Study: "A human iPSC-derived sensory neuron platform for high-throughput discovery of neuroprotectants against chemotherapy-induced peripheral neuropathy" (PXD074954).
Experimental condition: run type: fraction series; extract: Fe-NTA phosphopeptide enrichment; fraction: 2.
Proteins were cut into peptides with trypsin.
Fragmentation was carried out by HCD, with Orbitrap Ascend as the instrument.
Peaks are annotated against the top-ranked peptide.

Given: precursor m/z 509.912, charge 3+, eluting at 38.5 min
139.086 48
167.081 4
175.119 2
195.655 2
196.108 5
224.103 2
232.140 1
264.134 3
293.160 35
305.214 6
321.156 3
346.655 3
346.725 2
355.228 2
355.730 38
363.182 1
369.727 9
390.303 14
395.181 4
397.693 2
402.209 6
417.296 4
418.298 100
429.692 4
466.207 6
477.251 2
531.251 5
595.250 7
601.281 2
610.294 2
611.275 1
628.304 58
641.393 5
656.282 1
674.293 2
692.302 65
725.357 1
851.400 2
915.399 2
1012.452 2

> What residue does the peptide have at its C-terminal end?
R = arginine.

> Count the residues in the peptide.
11 residues.

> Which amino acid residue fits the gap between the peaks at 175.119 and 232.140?
The gap amounts to 57.021; the matching residue is glycine (G) at residue mass 57.021.

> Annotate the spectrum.
  175.119 y1
  232.140 y2
  466.207 y4
  595.250 y5
  692.302 y6
  346.655 y6^2
  395.181 y7^2
  418.298 b1
  402.209 y4-CH4SO
  531.251 y5-CH4SO
  628.304 y6-CH4SO
  674.293 y6-H2O
  725.357 y7-CH4SO
  363.182 y7-CH4SO^2
  429.692 y8-H3PO4^2
  915.399 y9-H3PO4
  1012.452 y10-H3PO4
  641.393 b4-H3PO4
  390.303 a1
  477.251 parent-H3PO4^3
  305.214 intact tag

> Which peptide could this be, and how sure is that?
[+304.2071]-IPGS[+79.9663]PPESM[+15.9949]GR (99%)